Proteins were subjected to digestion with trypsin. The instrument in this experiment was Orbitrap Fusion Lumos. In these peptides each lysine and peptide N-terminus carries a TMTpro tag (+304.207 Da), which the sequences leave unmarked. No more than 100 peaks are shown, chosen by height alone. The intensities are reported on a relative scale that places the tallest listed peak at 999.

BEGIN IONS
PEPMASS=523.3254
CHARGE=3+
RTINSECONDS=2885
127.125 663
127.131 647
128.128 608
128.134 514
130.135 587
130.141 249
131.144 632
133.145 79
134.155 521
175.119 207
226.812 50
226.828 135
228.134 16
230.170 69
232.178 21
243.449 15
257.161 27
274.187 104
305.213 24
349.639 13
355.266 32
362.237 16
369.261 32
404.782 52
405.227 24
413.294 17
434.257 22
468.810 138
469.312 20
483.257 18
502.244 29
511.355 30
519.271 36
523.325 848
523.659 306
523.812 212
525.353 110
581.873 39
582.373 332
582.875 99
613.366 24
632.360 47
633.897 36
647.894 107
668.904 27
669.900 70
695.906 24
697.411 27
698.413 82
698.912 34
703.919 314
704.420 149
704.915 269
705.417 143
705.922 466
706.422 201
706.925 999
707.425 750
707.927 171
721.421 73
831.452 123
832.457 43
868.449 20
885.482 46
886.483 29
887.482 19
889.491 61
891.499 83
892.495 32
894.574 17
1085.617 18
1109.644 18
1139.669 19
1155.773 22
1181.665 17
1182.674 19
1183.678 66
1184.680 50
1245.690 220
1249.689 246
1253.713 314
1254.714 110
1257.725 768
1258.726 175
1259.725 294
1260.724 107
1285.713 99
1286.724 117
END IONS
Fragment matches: 175.12 y1 +R, 274.19 y2 +V, 405.23 y3 +M, 519.27 y4 +N, 632.36 y5 +L, 831.45 y7 +AQ, 369.26 b1++ +K, 404.78 b2++ +A, 468.81 b3++ +Q, 525.35 b4++ +L, 582.37 b5++ +N, 647.89 b6++ +M, 257.16 y2-NH3, 502.24 y4-NH3, 523.33 p+++, 305.21 cleaved tag, 127.13 tag reporter, 127.13 tag reporter, 128.13 tag reporter, 128.13 tag reporter, 130.14 tag reporter, 130.14 tag reporter, 131.14 tag reporter, 133.15 tag reporter, 134.16 tag reporter, 469.31 b3++ M+1, 523.66 p+++ M+1, 582.88 b5++ M+1, 832.46 y7 M+1
Match: KAQLNMVR 99%
Modifications: only the fixed ones
Monoisotopic mass: 1566.9525 Da
Mass error: +1.2 ppm
Observed mass: 1566.954 Da